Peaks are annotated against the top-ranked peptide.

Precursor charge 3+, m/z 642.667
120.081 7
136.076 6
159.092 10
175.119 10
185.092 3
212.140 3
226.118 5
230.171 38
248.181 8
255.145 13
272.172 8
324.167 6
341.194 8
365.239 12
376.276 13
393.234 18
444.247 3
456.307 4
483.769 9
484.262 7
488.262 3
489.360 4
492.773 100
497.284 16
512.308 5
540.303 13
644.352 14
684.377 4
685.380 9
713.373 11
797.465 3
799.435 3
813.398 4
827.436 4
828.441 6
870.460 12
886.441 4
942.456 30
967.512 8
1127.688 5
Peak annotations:
| m/z | ion |
|---|---|
| 120.081 | immonium F |
| 136.076 | immonium Y |
| 159.092 | immonium W |
| 175.119 | y(1) |
| 185.092 | internal PS |
| 226.118 | internal PQ |
| 230.171 | tag ion |
| 255.145 | y(2)-NH3 |
| 272.172 | y(2) |
| 341.194 | internal PSR |
| 365.239 | a(1) |
| 393.234 | b(1) |
| 444.247 | y(7)++ |
| 483.769 | y(8)-H2O++ |
| 484.262 | y(8)-NH3++ |
| 488.262 | internal PSRF |
| 492.773 | y(8)++ |
| 497.284 | y(4) |
| 512.308 | a(2) |
| 540.303 | b(2) |
| 644.352 | y(5) |
| 713.373 | internal PSRFPQ |
| 799.435 | a(4) |
| 827.436 | b(4) |
| 870.460 | y(7)-NH3 |
| 942.456 | b(5) |
| 967.512 | y(8)-NH3 |
Interpretation: [TMT6plex]-YFTWDPSRFPQPR [0.99]
Elemental formula: C89[13C]4H129N22[15N]O22 | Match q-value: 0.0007 | Source protein: Neutral alpha-glucosidase AB (GANAB, Q14697) | Species: Homo sapiens | Precursor neutral mass: 1924.979 Da | Residues the ladder does not order: T3-W4, S7-R8, P10-Q11

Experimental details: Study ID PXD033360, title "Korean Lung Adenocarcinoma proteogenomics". The sample derives from Homo sapiens. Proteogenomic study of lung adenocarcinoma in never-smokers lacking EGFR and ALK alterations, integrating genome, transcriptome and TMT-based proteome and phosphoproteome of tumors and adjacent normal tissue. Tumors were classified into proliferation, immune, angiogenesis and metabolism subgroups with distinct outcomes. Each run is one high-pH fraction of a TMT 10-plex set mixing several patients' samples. The sample: material: lung tissue; clinical group: never-smoker lung adenocarcinoma without EGFR or ALK alteration; extract: tryptic peptides, high-pH reversed-phase fraction, global proteome; fraction: 20. The peptides come from proteins digested with trypsin. Fragmentation was carried out by HCD, with Q Exactive as the instrument.